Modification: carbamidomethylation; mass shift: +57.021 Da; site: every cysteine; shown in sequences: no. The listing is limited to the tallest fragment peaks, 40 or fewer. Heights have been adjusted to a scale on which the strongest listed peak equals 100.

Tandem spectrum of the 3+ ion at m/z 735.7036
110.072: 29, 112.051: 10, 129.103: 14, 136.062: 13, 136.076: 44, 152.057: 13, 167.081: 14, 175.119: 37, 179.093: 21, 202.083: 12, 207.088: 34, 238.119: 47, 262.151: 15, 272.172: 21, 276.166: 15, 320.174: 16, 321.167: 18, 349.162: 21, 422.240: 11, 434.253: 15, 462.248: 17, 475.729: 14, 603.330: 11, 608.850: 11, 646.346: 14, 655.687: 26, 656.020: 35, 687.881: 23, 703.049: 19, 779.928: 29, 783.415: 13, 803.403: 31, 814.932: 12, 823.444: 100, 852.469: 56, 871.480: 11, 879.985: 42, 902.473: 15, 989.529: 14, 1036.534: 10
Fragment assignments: 823.444 y15++, 879.985 y16++, 175.119 y1, 110.072 imm. H, 779.928 y14++, 687.881 y12++, 349.162 b4-H3PO4, 272.172 y2, 703.049 precursor-H3PO4+++, 462.248 b5-H3PO4, 989.529 y8-NH3, 814.932 y15-NH3++, 871.480 y16-NH3++, 608.850 y10++
Suggested sequence: AAS[Phospho]HLSSPSAPLPQRPQQPR
Posterior probability: 90%
Modifications: phosphorylation on S3
Elemental formula: C91H150N31O31P
Calculated mass: 2204.0852 Da
Matched intensity: 42%
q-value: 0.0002
Source protein: Bromodomain protein-3 (bdp-3, V5IPQ4)
Organism: Neurospora crassa
Neutral mass: 2204.089 Da
Order taken from the database: A1-H4, S7-P8, S9-A10, P11-Q18

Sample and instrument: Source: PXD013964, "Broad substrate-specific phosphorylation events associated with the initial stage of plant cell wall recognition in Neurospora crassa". Biological source: Neurospora crassa. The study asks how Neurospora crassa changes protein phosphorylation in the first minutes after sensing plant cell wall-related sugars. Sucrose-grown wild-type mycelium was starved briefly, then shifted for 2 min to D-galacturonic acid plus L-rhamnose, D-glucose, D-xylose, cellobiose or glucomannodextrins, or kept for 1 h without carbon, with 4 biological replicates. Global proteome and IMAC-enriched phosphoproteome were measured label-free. Recorded for this sample: strain: FGSC 2489; genotype: wild type; medium: Vogel's salts, pre-grown on 2% sucrose; treatment: D-glucose; dose: 2 mM; time: 2 minute; extract: IMAC phosphopeptide enrichment. Enzymatic digestion was performed using trypsin. Instrument: Q Exactive.